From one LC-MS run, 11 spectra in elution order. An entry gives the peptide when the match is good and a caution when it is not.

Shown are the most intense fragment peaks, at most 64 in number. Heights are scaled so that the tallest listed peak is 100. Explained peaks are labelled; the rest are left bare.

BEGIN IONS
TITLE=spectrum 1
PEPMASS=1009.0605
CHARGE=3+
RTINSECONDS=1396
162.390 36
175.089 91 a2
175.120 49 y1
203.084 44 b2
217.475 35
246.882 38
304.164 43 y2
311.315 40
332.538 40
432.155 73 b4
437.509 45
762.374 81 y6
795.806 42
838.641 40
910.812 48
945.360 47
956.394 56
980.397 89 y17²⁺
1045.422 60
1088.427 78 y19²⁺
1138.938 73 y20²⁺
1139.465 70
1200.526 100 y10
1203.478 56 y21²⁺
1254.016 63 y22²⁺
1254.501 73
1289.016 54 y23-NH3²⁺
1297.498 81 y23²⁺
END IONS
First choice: MANDSTETSEAGEEEEDHEGDSENKER
Certainty: highly likely, 90%
Calculated mass: 3024.1647 Da
Precursor error: -1.6 ppm
Bonds covered: 11 of 26
Organism: Homo sapiens

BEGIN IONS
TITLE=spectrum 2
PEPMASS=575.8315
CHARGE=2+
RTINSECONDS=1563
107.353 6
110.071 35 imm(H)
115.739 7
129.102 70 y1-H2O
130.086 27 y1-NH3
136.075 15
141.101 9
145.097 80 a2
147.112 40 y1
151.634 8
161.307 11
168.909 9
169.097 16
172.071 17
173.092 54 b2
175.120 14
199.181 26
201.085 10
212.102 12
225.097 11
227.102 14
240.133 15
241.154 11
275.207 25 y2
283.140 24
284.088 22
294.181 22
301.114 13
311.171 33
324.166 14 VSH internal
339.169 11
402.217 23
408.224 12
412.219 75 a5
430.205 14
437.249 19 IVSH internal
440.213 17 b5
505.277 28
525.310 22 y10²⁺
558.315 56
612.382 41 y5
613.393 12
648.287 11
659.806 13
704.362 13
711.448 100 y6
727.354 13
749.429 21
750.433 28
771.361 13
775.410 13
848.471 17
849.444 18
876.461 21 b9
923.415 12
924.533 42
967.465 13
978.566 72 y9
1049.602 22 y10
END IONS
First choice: TAD(-h2o)GIVSHLKK
Certainty: highly likely, 85%
Calculated mass: 1149.6506 Da
Precursor error: -1.9 ppm
Bonds covered: 6 of 10
Organism: Homo sapiens

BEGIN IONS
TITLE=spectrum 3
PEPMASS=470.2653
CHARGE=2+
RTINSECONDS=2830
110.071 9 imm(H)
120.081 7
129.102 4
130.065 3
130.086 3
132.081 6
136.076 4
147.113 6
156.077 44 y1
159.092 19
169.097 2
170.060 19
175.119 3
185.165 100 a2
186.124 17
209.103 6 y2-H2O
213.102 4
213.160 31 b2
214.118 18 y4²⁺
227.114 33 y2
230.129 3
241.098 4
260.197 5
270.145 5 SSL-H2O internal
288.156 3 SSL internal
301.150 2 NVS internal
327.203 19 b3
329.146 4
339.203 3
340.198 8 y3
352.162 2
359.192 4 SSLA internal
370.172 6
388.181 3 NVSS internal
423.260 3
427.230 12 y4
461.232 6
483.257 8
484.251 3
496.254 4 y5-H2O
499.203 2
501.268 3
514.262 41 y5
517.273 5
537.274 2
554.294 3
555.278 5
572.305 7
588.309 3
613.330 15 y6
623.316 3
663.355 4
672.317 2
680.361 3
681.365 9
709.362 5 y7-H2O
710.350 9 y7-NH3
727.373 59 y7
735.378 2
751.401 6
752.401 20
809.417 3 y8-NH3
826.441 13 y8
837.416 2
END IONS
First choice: IVNVSSLAH
Certainty: almost certain, 99%
Calculated mass: 938.5185 Da
Precursor error: -2.6 ppm
Bonds covered: 8 of 8
Organism: Homo sapiens

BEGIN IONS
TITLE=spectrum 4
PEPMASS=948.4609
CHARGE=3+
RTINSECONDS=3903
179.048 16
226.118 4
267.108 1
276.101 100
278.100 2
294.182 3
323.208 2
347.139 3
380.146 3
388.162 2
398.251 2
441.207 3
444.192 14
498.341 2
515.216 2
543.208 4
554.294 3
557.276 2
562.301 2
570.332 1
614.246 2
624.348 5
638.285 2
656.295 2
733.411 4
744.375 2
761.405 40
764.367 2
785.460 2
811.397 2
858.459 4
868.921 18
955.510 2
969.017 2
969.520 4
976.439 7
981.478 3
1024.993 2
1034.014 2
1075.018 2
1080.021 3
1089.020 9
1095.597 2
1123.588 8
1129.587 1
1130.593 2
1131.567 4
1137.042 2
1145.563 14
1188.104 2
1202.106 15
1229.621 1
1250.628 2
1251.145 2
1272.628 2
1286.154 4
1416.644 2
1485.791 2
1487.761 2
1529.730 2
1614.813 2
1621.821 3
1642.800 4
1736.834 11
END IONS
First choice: no peptide assigned

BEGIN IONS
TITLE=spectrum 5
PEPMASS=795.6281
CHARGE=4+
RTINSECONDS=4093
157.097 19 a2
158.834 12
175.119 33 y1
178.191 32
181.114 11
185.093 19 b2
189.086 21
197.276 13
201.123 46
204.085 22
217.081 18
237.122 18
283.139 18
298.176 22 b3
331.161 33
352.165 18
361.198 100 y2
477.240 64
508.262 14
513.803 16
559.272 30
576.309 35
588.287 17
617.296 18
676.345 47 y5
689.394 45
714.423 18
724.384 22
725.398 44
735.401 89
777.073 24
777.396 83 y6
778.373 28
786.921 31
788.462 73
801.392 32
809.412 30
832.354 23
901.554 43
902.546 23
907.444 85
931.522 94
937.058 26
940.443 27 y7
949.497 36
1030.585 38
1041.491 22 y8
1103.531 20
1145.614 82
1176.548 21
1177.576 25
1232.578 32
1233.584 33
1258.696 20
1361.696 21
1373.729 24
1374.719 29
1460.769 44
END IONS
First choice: SPIIIHDDNSSDKDREDSITYTTVDWR via the M+1 peak
Certainty: highly likely, 90%
Calculated mass: 3177.4851 Da
Bonds covered: 8 of 26
Organism: Homo sapiens

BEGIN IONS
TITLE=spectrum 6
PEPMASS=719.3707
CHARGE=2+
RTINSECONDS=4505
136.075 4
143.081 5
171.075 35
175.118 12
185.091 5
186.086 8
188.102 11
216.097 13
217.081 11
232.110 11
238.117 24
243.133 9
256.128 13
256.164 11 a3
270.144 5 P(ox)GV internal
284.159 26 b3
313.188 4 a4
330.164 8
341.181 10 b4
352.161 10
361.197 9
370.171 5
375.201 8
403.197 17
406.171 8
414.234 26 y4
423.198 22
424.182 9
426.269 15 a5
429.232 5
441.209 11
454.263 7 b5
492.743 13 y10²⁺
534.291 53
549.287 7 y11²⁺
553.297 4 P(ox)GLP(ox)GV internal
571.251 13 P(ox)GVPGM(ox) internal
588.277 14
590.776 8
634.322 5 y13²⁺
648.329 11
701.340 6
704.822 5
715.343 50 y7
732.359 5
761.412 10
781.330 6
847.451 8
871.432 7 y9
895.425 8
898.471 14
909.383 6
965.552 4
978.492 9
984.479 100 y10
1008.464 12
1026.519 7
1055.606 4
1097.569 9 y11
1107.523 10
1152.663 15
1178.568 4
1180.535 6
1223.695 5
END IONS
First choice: GLP(ox)GLP(ox)GVPGM(ox)P(ox)GPK
Certainty: less likely, 35%
Other contenders: GLP(ox)GLP(ox)GVP(ox)GMP(ox)GPK (less likely, 30%); GLP(ox)GLP(ox)GVPGM(ox)PGP(ox)K (less likely, 5%)
Too few site-determining ions to place the modification firmly.

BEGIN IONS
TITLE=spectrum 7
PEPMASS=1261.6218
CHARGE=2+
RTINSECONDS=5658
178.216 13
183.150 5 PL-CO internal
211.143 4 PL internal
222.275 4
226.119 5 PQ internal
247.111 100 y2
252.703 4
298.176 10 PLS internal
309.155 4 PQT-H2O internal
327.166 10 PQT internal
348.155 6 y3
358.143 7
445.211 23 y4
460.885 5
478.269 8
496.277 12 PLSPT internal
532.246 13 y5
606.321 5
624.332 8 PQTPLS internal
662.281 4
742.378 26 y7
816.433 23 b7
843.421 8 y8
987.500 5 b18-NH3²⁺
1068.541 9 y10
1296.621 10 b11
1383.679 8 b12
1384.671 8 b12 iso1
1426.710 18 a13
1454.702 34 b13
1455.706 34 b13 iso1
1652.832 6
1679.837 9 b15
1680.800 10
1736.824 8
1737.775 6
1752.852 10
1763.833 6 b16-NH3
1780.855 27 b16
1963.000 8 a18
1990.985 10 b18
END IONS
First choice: SAPLYQRPGYYSAPQTPLSPTPM
Certainty: highly likely, 90%
Calculated mass: 2521.2311 Da
Precursor error: -0.8 ppm
Bonds covered: 10 of 22
Organism: Homo sapiens

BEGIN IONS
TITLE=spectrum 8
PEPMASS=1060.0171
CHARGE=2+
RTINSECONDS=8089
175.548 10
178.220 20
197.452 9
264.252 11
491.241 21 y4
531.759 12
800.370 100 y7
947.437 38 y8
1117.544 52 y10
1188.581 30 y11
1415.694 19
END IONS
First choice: TLMSAEANLAGLFPPN(deam)GMQR
Certainty: highly likely, 90%
Calculated mass: 2118.0238 Da
Precursor error: -2.0 ppm
Bonds covered: 5 of 19
Organism: Homo sapiens

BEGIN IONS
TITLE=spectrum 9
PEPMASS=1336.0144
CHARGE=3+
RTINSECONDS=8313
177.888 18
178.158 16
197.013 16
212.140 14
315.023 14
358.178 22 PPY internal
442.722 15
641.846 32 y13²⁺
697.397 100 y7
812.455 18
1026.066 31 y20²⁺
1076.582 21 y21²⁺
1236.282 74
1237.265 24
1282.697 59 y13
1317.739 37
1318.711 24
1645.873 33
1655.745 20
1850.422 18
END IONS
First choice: VSIPPYPIAGGVDDLDEDTPPIVSQFPGTMAKPPGSLAR via the M+1 peak
Certainty: about even, 60%

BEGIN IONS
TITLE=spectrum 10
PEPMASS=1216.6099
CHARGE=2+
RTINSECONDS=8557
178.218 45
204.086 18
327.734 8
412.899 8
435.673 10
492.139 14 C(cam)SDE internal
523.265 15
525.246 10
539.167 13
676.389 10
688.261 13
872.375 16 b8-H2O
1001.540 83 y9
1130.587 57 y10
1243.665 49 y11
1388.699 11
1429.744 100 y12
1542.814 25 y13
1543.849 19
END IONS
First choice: AILC(cam)SDETIWLEPEVLFSGPR
Certainty: highly likely, 90%
Calculated mass: 2431.2093 Da
Precursor error: -1.7 ppm
Bonds covered: 5 of 20
Organism: Homo sapiens

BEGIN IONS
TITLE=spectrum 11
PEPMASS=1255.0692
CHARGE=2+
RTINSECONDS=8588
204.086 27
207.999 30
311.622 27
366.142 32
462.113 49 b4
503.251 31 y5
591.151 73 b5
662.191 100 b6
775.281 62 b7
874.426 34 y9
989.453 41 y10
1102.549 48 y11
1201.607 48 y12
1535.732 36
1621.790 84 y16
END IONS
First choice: C(pyrocam)SC(cam)AEALLSGFEVIDGSQVSSGPR
Certainty: about even, 40%

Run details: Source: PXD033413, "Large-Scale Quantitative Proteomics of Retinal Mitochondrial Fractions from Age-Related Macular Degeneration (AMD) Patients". Sample species: Homo sapiens. Conditions of this sample: material: retinal pigment epithelium, organelle-enriched fraction; clinical group: early AMD (Minnesota Grading System stage 2). Protease for the digest: trypsin. These spectra were measured on Orbitrap Fusion Lumos.